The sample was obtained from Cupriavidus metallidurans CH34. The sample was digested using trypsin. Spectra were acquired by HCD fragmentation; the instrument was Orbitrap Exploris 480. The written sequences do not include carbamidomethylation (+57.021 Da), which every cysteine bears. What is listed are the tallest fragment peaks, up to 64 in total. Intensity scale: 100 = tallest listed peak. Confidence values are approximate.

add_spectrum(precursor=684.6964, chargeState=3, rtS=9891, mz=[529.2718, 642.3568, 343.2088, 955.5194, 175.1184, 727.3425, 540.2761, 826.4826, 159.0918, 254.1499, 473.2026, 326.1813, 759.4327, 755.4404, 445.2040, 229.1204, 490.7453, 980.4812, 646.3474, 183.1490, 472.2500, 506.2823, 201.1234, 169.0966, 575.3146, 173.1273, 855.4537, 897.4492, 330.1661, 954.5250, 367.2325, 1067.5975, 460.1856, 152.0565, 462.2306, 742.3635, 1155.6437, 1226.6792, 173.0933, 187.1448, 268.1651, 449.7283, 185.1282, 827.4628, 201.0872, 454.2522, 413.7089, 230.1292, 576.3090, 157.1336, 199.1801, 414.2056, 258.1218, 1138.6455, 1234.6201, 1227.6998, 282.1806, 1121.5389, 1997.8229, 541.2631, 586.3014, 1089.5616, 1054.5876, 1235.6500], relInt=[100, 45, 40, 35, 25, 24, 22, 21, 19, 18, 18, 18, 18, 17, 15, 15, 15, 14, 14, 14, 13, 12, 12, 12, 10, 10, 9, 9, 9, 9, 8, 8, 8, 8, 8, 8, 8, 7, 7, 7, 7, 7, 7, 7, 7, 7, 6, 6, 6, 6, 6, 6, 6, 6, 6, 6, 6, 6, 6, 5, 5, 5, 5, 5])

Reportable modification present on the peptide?
No modification to report.

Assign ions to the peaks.
internal-AL-CO = 157.13, Imm-W = 159.09, internal-PA = 169.10, internal-AT = 173.09, internal-TV-CO = 173.13, y1+ = 175.12, internal-AL = 185.13, internal-EA = 201.09, internal-TV = 201.12, internal-VE = 229.12, a2+ = 230.13, b2+ = 258.12, internal-PAV = 268.17, y3-NH3+ = 326.18, internal-TVE = 330.17, y3+ = 343.21, internal-PAVV = 367.23, b4+ = 460.19, y4+ = 472.25, y5+ = 529.27, y6+ = 642.36, b7+ = 727.34, y7+ = 755.44, y8+ = 826.48, b9+ = 897.45, y9+ = 955.52, b10-H2O+ = 980.48, y10+ = 1054.59, y11+ = 1155.64, y12+ = 1226.68

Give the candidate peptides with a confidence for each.
WASDPAVVATVEALLGEPAR
Posterior probability: 99%

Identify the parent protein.
Deoxygenase (Rmet_3627, Q1LH77), residues 110 to 129.

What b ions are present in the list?
b2, b4, b7 and b9.

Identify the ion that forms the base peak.
m/z 529.2718 corresponds to y5+, i.e. the last 5 residues (GEPAR), charge 1+.

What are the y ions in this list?
y1, y3, y4, y5, y6, y7, y8, y9, y10, y11 and y12.